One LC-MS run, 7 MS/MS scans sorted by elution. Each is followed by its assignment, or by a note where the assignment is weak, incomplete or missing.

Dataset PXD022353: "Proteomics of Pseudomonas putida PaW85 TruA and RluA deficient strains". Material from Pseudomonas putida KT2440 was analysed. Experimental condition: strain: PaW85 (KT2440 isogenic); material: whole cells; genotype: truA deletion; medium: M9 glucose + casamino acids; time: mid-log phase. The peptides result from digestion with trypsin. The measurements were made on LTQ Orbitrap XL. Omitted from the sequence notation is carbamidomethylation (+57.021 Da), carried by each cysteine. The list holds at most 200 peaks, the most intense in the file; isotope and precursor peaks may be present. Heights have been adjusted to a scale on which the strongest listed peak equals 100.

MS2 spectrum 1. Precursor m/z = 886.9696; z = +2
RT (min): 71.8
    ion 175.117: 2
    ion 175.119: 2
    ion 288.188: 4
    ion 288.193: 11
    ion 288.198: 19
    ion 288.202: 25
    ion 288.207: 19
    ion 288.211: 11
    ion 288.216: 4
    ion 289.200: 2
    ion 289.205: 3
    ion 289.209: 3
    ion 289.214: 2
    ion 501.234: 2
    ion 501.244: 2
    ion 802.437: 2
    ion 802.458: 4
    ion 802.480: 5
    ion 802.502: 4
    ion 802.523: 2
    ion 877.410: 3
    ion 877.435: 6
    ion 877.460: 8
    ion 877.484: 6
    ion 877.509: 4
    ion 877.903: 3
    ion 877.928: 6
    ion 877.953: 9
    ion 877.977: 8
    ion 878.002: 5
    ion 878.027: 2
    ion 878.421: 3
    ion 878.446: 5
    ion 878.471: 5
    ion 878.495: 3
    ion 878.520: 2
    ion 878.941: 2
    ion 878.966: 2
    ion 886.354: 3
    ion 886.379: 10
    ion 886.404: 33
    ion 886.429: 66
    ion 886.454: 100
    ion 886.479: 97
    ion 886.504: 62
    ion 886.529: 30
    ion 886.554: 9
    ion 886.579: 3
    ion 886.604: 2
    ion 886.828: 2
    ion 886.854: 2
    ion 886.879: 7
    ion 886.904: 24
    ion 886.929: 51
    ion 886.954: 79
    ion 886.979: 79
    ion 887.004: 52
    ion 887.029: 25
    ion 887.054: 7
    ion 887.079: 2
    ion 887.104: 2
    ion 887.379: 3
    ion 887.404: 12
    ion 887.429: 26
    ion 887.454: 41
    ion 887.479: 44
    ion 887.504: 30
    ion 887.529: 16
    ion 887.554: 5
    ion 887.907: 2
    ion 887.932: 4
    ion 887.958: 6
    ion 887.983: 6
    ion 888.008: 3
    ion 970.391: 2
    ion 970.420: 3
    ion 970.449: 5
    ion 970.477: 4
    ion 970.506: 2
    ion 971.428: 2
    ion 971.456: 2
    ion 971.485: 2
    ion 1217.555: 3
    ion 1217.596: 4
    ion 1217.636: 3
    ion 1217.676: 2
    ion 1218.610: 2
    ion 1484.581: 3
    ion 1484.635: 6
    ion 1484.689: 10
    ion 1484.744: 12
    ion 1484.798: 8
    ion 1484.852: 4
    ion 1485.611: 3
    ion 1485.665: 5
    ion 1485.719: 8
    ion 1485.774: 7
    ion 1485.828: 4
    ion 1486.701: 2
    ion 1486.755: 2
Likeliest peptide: EQSRPISGDTGLKDIR as its M+1 isotope, probability 0.75
Explained peaks:
175.119: y1
288.202: y2
501.244: b4
802.480: y7
877.460: p-H2O 2+
970.449: b9
1484.744: b14

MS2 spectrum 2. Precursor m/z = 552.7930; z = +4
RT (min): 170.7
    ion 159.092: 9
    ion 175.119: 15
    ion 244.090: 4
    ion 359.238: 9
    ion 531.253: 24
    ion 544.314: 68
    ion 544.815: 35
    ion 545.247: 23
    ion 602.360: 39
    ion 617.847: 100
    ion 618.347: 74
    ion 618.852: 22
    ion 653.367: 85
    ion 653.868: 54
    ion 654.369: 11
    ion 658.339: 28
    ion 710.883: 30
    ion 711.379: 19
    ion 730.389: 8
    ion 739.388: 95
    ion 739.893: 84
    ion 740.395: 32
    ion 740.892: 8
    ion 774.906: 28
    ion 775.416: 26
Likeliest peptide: AKDTELAGDAFSRLESGVALR as its M+2 isotope, probability 0.99
Bond coverage: 10 of 20; Protein match: Periplasmic cystine-binding protein (fliY, Q88RA6); Residues: 207-227
Explained peaks:
175.119: y1
244.090: internal AGD
359.238: y3
544.314: y10 2+
544.815: y10 2+ iso1
545.247: b5
602.360: y6
617.847: y11 2+
618.347: y11 2+ iso1
618.852: y11 2+ iso2
653.367: y12 2+
653.868: y12 2+ iso1
654.369: y12 2+ iso2
658.339: b6
710.883: y13 2+
711.379: y13 2+ iso1
730.389: y14-H2O 2+
739.388: y14 2+
739.893: y14 2+ iso1
740.395: y14 2+ iso2
740.892: y14 2+ iso3
774.906: y15 2+

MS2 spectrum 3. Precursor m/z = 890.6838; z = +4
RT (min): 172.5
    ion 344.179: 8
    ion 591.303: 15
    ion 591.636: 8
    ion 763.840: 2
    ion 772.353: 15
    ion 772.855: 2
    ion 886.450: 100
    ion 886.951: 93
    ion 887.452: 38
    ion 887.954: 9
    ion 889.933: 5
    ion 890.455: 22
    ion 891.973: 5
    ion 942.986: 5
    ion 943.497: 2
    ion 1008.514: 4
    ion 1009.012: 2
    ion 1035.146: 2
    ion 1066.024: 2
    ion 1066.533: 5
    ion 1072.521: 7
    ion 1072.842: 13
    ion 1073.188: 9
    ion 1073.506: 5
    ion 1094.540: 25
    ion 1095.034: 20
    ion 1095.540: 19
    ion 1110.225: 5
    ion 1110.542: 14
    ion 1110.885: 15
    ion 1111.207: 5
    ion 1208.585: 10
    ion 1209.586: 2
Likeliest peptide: TEILNASHDLNYGDMIPEEERVVTISHGGYAK as its M+1 isotope, probability 0.90
Bond coverage: 8 of 31; Protein match: DNA gyrase subunit A (gyrA, Q88M08); Residues: 520-551
Explained peaks:
344.179: b3
591.303: y16 3+
591.636: y16 3+ iso1
763.840: b14-NH3 2+
772.353: b14 2+
772.855: b14 2+ iso1
886.450: y16 2+
886.951: y16 2+ iso1
887.452: y16 2+ iso2
887.954: y16 2+ iso3
942.986: y17 2+
1008.514: y18 2+
1009.012: y18 2+ iso1
1066.024: y19 2+
1066.533: y19 2+ iso1
1072.521: y29 3+
1094.540: b10
1095.540: b10 iso1
1110.225: y30 3+
1208.585: b11
1209.586: b11 iso1

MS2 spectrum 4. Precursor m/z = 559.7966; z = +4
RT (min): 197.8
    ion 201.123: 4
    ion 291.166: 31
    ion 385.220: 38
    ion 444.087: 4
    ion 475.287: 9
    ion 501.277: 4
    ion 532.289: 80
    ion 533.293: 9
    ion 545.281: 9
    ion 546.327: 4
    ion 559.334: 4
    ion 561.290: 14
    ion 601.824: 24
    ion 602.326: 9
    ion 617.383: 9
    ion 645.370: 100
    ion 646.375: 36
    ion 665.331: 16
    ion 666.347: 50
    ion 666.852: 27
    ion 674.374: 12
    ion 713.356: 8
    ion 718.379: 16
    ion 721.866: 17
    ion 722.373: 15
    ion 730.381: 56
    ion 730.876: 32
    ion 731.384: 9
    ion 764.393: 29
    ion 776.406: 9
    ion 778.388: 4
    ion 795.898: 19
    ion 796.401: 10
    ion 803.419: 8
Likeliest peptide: RLDFLMQELNREANTLGSK as its M+1 isotope, probability 0.90
Bond coverage: 8 of 18; Protein match: YicC family protein (PP_5295, Q88C88); Residues: 270-288
Explained peaks:
291.166: y3
385.220: b3
532.289: b4
533.293: b4 iso1
545.281: y10 2+
601.824: y11 2+
602.326: y11 2+ iso1
645.370: b5
646.375: b5 iso1
666.347: y12 2+
666.852: y12 2+ iso1
721.866: y13-NH3 2+
722.373: y13-NH3 2+ iso1
730.381: y13 2+
730.876: y13 2+ iso1
731.384: y13 2+ iso2
764.393: b12-H2O 2+
776.406: b6
795.898: y14 2+
796.401: y14 2+ iso1

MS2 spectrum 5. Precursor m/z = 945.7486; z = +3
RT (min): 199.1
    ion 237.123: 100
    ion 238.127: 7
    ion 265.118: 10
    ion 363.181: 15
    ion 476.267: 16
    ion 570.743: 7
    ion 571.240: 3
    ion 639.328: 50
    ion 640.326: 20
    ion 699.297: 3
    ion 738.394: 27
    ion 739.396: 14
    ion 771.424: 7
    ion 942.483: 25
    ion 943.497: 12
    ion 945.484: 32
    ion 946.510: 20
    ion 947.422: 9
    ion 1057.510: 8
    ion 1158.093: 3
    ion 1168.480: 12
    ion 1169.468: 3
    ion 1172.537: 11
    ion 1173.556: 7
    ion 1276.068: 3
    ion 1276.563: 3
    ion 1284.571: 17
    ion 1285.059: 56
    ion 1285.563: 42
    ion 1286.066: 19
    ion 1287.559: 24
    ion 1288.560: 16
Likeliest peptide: TYPGYYHTGDGGYLDDDGFVYIMGR as its M+3 isotope, probability 0.90
Bond coverage: 9 of 24; Protein match: Propionyl-CoA synthetase (prpE, Q88KD9); Residues: 469-493
Explained peaks:
237.123: a2
238.127: a2 iso1
265.118: b2
363.181: y3
476.267: y4
639.328: y5
640.326: y5 iso1
738.394: y6
739.396: y6 iso1
942.483: y8
1057.510: y9
1172.537: y10
1284.571: y23 2+
1287.559: y11
1288.560: y11 iso1

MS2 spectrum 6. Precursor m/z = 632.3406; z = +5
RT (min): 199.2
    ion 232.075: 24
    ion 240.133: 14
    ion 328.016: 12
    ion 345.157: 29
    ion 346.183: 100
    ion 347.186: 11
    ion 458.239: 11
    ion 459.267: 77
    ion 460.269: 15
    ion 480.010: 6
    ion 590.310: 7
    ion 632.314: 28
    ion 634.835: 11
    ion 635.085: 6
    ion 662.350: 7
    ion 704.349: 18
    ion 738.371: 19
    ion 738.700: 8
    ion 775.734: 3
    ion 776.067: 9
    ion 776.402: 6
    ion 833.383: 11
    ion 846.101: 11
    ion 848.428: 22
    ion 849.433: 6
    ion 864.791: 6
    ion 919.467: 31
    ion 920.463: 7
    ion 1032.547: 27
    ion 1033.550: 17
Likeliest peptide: EKNVFLQLNADKIAGKPENIVENMINGR as its M+3 isotope, probability 0.55
Explained peaks:
240.133: b2-H2O
346.183: y3
347.186: y3 iso1
459.267: y4
460.269: y4 iso1
590.310: y5
704.349: y6

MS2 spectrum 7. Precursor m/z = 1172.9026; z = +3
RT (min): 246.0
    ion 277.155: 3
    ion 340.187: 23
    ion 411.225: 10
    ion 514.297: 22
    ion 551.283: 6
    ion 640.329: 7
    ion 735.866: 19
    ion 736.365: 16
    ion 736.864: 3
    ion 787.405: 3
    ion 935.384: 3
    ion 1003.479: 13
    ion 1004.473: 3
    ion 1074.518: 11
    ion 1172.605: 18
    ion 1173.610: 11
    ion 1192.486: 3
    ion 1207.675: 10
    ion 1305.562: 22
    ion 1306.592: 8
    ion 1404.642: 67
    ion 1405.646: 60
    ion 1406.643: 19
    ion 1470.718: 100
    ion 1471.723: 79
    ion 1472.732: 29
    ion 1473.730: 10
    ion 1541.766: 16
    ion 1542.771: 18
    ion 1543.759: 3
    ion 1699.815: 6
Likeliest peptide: TSDYHTMVQELVPELASAAPGELASECLPELR as its M+3 isotope, probability 0.90
Bond coverage: 11 of 31; Protein match: Long-chain-fatty-acid-CoA ligase (PP_4063, Q88FM6); Residues: 129-160
Explained peaks:
340.187: internal PEL
514.297: y4
735.866: y13 2+
736.365: y13 2+ iso1
736.864: y13 2+ iso2
787.405: y6
935.384: b8
1003.479: y8
1074.518: y9
1192.486: b10
1305.562: b11
1404.642: b12
1405.646: b12 iso1
1406.643: b12 iso2
1470.718: y13
1471.723: y13 iso1
1472.732: y13 iso2
1473.730: y13 iso3
1541.766: y14
1542.771: y14 iso1
1699.815: y16